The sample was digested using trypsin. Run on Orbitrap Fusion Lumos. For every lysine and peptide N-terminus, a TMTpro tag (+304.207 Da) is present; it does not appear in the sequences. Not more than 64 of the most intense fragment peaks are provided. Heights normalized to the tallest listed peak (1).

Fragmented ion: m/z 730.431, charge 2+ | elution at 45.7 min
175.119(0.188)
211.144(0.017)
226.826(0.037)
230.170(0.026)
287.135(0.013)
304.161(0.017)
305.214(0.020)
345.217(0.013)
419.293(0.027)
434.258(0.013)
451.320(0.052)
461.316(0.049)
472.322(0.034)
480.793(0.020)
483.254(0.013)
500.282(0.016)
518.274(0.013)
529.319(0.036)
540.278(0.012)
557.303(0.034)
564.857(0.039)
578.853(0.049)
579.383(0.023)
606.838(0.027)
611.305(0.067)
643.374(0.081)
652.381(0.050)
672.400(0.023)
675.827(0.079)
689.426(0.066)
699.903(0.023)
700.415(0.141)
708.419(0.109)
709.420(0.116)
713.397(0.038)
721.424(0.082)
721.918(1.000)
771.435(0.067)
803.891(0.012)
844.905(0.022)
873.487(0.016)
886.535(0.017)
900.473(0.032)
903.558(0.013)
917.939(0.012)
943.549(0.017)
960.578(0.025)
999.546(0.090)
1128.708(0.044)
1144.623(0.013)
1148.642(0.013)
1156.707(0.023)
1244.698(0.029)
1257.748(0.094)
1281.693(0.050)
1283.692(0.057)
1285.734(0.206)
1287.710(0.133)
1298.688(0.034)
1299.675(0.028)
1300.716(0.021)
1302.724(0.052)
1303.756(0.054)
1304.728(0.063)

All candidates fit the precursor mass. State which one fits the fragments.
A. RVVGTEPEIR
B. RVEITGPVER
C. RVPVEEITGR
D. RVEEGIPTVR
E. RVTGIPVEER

B = RVEITGPVER. The counts of b and y ions that match are 7 for A, 17 for B, 7 for C, 9 for D and 10 for E.

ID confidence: high
Interpreted peaks: y1 = 175.119, y2-NH3 = 287.135, y2 = 304.161, tag ion = 305.214, b1 = 461.316, b6++ = 480.793, y4-NH3 = 483.254, y4 = 500.282, b7++ = 529.319, y5-NH3 = 540.278, y5 = 557.303, b8++ = 578.853, b9++ = 643.374, b3-NH3 = 672.400, b3 = 689.426, precursor-H2O++ = 721.424, precursor-NH3++ = 721.918, y7 = 771.435, b5-NH3 = 886.535, y8 = 900.473, b5 = 903.558, b6-NH3 = 943.549, b6 = 960.578, y9 = 999.546, a8 = 1128.708, b8 = 1156.707, a9 = 1257.748, b9 = 1285.734